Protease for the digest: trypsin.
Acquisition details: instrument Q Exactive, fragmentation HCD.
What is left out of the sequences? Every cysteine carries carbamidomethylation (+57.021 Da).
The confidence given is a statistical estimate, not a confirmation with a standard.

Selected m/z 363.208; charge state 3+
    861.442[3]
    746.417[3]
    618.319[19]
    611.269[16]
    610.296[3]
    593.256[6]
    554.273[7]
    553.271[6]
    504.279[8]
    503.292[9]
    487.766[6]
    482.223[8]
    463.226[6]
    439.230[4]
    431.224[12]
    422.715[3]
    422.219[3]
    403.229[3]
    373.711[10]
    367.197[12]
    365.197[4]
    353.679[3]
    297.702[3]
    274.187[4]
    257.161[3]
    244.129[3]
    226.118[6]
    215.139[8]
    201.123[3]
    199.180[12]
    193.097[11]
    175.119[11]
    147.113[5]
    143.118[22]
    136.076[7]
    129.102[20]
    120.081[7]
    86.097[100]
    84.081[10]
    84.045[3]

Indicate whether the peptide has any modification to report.
No reportable modification.

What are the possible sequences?
LIDKDTQVR
Estimated probability: 0.99

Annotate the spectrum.
84.045 -> imm(Q-NH3), 84.081 -> imm(K-NH3), 86.097 -> imm(L/I), 175.119 -> y1, 199.180 -> a2, 244.129 -> internal DK, 257.161 -> y2-NH3, 274.187 -> y2, 365.197 -> y6-NH3 2+, 373.711 -> y6 2+, 422.219 -> y7-H2O 2+, 422.715 -> y7-NH3 2+, 431.224 -> y7 2+, 487.766 -> y8 2+, 503.292 -> y4, 618.319 -> y5, 746.417 -> y6, 861.442 -> y7

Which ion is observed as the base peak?
The signal at m/z 86.097 corresponds to imm(L/I), namely the immonium ion of leucine or isoleucine.

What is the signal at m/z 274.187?
m/z 274.187 is y2: the last 2 residues (VR), charge 1+.